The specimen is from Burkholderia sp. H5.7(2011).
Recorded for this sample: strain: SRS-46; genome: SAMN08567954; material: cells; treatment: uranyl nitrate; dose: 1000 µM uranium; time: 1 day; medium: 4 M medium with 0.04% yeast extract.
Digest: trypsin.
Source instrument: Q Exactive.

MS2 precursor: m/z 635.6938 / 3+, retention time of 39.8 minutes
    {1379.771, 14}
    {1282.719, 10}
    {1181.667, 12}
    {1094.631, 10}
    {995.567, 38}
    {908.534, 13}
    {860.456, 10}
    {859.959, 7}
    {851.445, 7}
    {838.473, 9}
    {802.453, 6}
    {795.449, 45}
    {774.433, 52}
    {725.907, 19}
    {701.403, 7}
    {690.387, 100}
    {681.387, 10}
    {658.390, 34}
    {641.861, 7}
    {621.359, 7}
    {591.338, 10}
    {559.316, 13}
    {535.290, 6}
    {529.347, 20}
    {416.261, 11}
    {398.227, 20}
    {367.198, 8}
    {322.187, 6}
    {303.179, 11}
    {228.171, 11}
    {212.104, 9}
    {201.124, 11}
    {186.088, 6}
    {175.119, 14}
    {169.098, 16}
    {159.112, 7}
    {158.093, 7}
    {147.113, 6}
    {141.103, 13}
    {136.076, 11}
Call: (carb)-SVKPAPTTVSIHDLIAGR - 45%; alternatively SVK(carb)PAPTTVSIHDLIAGR - 40%
Positional isomers that this scan does not fully resolve.
Neutral mass: 1904.060 Da
Marked peaks, assuming the first:
141.103,internal-PA-28
158.093,y1-17
169.098,internal-PA
175.119,y1
201.124,internal-TV
212.104,b2-18
228.171,internal-VK
303.179,y3
367.198,internal-PAPT
416.261,y4
529.347,y5
591.338,y11(2+)
641.861,y12(2+)
681.387,y13-18(2+)
690.387,y13(2+)
725.907,y14(2+)
774.433,y15(2+)
838.473,y16(2+)
1181.667,y11
1282.719,y12
1379.771,y13